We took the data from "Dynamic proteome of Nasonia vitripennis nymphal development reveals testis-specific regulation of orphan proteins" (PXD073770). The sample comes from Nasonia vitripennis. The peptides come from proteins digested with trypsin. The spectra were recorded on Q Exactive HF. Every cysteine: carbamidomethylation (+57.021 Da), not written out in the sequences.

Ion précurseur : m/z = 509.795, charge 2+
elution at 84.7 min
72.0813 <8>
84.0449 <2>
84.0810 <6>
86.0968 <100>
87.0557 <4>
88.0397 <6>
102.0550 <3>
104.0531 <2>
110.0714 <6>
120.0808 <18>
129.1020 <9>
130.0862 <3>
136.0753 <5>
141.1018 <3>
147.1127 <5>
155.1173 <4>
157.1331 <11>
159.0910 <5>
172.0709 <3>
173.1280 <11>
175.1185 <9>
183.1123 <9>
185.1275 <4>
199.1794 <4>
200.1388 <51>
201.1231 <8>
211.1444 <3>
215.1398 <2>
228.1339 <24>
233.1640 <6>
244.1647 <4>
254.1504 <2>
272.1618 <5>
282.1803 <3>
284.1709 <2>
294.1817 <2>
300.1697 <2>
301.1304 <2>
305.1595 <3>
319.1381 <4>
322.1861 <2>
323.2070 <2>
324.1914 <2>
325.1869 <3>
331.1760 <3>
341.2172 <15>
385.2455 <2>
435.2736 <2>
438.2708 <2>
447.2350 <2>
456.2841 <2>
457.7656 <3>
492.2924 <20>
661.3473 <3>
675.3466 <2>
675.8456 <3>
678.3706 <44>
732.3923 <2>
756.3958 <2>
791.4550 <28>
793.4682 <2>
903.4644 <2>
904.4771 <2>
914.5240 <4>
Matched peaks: y1 175.1185 | y2 322.1861 | y3 435.2736 | y4 492.2924 | y5 678.3706 | y6 791.4550 | b2 228.1339 | b3 341.2172 | y2-17 305.1595 | y5-17 661.3473 | y5-17^2 331.1760 | b3-18 323.2070 | b3-17 324.1914 | a1 87.0557 | a2 200.1388 | int(LW) 300.1697 | imm L/I 86.0968 | imm F 120.0808 | imm W 159.0910
Leading candidate: NLLWGLFR [firm]
Mods: none | Chemical formula: C50H75N13O10 | Monoisotopic mass: 1017.5760 Da | Intensity explained: 65% | Cleavages seen: 6 of 7 | Observed mass: 1017.575 Da | Order not shown by the fragments: N1-L2